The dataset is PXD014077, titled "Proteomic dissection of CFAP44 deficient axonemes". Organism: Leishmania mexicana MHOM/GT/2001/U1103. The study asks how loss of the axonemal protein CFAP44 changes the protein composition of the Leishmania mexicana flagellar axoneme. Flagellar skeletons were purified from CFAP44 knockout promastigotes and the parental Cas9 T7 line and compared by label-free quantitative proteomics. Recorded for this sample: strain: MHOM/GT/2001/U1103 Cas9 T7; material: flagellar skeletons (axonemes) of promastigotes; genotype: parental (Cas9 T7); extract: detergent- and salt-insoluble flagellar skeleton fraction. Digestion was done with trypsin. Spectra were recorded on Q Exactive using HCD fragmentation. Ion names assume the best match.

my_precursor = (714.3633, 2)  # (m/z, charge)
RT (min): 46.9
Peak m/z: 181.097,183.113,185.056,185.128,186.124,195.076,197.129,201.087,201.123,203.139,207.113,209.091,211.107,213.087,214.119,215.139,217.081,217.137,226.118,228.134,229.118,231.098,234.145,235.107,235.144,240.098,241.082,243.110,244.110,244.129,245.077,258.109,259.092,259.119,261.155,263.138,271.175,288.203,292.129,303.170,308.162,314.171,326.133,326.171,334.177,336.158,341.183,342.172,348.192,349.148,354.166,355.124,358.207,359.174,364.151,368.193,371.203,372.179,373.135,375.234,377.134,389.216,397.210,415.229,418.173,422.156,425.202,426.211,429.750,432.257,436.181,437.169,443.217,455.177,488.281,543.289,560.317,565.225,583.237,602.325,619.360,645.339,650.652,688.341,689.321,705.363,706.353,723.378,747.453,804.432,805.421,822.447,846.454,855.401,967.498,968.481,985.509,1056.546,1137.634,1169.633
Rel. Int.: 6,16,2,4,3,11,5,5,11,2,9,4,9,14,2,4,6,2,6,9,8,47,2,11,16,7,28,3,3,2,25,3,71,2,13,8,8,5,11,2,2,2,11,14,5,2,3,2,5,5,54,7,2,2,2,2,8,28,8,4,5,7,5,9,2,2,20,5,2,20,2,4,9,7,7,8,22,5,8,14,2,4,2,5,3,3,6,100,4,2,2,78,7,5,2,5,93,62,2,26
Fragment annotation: y(2) 288.203; y(3) 375.234; y(4) 432.257; y(5) 560.317; y(6) 723.378; y(7) 822.447; y(8) 985.509; y(9) 1056.546; y(10) 1169.633; b(2) 259.092; b(3) 372.179; b(4) 443.217; y(2)-NH3 271.175; y(3)-NH3 358.207; y(4)-NH3 415.229; y(5)-NH3 543.289; y(6)-NH3 706.353; y(7)-H2O 804.432; y(7)-NH3 805.421; y(8)-H2O 967.498; y(8)-NH3 968.481; b(2)-H2O 241.082; b(3)-H2O 354.166; b(4)-H2O 425.202; a(2) 231.098; precursor-H2O²⁺ 705.363; internal SI-H2O 183.113; internal LA 185.128; internal SI 201.123; internal AY-CO 207.113; internal AY 235.107; internal YV-CO 235.144; internal YV 263.138; internal YQ 292.129; internal ELA 314.171; internal AYV 334.177; internal LAY 348.192; internal YQG 349.148; internal YQGS 436.181
Peptide: EELAYVYQGSIR (confidence 99%)
Modified residues: none
Precursor mass error: +2.0 ppm
Share of listed intensity explained: 71%
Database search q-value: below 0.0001
Protein match: Uncharacterized protein (LMXM_14_1430, E9APZ1)
Position in protein: 638-649
Organism: Leishmania mexicana
Stretches of unproven order: I11-R12